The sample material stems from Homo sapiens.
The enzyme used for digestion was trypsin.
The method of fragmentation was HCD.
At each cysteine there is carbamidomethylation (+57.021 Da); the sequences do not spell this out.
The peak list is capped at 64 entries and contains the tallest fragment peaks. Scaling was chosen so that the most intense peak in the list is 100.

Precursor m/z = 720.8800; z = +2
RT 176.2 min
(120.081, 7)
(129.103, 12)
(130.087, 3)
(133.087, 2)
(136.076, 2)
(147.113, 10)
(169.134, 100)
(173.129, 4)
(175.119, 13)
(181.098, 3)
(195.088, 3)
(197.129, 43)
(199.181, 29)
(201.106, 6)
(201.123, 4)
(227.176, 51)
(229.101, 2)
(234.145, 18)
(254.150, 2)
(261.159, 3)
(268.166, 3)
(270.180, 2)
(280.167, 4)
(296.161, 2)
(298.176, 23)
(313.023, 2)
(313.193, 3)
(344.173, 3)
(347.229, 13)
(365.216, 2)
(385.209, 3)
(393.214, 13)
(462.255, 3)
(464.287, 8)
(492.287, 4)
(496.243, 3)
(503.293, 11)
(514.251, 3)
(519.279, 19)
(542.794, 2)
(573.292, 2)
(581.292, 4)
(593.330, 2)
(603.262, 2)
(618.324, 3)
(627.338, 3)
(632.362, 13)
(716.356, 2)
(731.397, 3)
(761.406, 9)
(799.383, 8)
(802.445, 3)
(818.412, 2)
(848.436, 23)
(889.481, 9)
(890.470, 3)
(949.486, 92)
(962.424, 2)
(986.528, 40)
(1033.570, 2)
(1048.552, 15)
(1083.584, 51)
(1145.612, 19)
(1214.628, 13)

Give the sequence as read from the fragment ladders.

A neutral mass of 1439.745 Da follows from the precursor at m/z 720.8800 with charge 2+.

y series | from C-terminus | start H2O + H+ (19.018):
y1 147.113: +128.095 = K
y2 234.145: +87.032 = S
y3 347.229: +113.084 = L/I
y4 462.255: +115.026 = D
y5 519.279: +57.024 = G
y6 632.362: +113.083 = L/I
y7 761.406: +129.044 = E
y8 848.436: +87.030 = S
y9 949.486: +101.050 = T
y10 1048.552: +99.066 = V
y11 1145.612: +97.060 = P
Between the last y ion and the whole peptide (MH+): 295.14 = an open gap

b ladder, read from the N-terminal end, beginning with a proton (1.007):
b 296.161: +295.154 = an open gap
b 393.214: +97.053 = P
b 492.287: +99.073 = V
b 593.330: +101.043 = T

Partial sequence: [gap 295.154]PVTSELGDLSK. Mass does not tell L from I, so L stands for either.

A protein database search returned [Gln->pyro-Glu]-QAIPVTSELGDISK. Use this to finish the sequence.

295.154 Da is [Gln->pyro-Glu]-QAI, whose residues add up to 295.153.
Peptide mass: 1439.751 Da (calculated).

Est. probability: 90%
Explained peaks:
m/z 147.11: y1
m/z 234.15: y2
m/z 347.23: y3
m/z 462.26: y4
m/z 519.28: y5
m/z 632.36: y6
m/z 761.41: y7
m/z 848.44: y8
m/z 949.49: y9
m/z 1048.55: y10
m/z 1145.61: y11
m/z 296.16: b3
m/z 393.21: b4
m/z 492.29: b5
m/z 593.33: b6
m/z 129.10: y1-H2O
m/z 130.09: y1-NH3
m/z 268.17: a3
m/z 365.22: a4
m/z 464.29: a5
m/z 280.17: internal-PVT-H2O
m/z 298.18: internal-PVT
m/z 385.21: internal-PVTS
m/z 514.25: internal-PVTSE
m/z 627.34: internal-PVTSEL